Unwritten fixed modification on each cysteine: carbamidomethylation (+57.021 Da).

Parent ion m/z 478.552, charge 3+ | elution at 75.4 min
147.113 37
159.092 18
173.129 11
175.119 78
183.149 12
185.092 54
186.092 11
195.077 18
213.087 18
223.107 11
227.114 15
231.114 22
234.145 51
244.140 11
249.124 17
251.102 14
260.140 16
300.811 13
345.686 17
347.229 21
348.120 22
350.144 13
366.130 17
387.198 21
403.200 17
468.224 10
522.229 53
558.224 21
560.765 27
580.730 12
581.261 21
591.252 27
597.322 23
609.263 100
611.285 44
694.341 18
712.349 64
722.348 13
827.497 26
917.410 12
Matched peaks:
| m/z | ion |
|---|---|
| 175.119 | y1 |
| 387.198 | y3 |
| 345.686 | y5++ |
| 403.200 | y6++ |
| 560.765 | y8++ |
| 611.285 | y9++ |
| 213.087 | b2 |
| 917.410 | y7-NH3 |
| 195.077 | b2-H2O |
| 185.092 | a2 |
| 159.092 | W immonium |
Putative peptide: DPTWEDRFPDR
Estimated probability: 99%
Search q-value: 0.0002; Source protein: All-trans-retinol 13,14-reductase (Retsat, Q8VHE9); Protein positions: 446-456; Organism: Rattus norvegicus; Observed mass: 1432.634 Da; Residues whose order the peaks leave open: D1-P2, W4-E5, R7-F8, P9-D10
Another precursor seems to contribute: SRYDSIDSYLSK, 3+, precursor 478.57. Ions: y1 147.113, y2 234.145, b2 244.140, y3 347.229, b4 522.229, y5 597.322, b5 609.263, y6 712.349, b6 722.348

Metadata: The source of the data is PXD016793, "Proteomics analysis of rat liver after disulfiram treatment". Organism(s): Rattus norvegicus. Sample details: strain: Sprague-Dawley; material: liver; treatment: none (standard diet alone); dose: 0 mg/kg body weight; medium: standard diet; time: 12 weeks. The proteins were cleaved with trypsin. The mass spectrometer used was Q Exactive, with HCD as the fragmentation method.